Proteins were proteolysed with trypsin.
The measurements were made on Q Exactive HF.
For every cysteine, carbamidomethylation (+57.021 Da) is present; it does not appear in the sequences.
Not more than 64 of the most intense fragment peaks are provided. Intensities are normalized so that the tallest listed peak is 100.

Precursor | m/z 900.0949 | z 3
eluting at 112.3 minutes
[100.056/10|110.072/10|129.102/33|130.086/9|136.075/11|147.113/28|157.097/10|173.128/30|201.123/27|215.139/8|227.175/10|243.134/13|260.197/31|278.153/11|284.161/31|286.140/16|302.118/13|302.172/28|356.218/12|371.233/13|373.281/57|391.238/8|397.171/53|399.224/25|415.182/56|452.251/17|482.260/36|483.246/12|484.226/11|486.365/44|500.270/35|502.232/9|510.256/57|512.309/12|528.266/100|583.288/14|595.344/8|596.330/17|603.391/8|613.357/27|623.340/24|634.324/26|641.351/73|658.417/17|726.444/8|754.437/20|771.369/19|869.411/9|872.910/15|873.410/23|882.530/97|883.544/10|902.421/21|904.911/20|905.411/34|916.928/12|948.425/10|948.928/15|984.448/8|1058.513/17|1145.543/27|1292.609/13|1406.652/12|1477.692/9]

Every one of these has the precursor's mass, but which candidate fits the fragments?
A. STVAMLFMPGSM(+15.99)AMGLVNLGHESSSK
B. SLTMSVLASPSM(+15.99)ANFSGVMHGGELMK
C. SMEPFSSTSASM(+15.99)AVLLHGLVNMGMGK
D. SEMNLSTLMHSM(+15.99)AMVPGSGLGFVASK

(B)
The b and y ion matches total 1 for A, 13 for B, 1 for C and 1 for D.

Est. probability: 99%
Assignments:
imm. H	110.072
y1-18	129.102
y1-17	130.086
y1	147.113
a2	173.128
b2	201.123
y2	278.153
b3-18	284.161
b3	302.172
y3	391.238
b5-18	502.232
y6	634.324
y17-64^2+	872.910
y17-64^2+ isotope	873.410
y8	902.421
y17^2+	904.911
y17^2+ isotope	905.411
y18^2+	948.425
y18^2+ isotope	948.928
y10	1058.513
y11	1145.543
b14	1406.652
y14	1477.692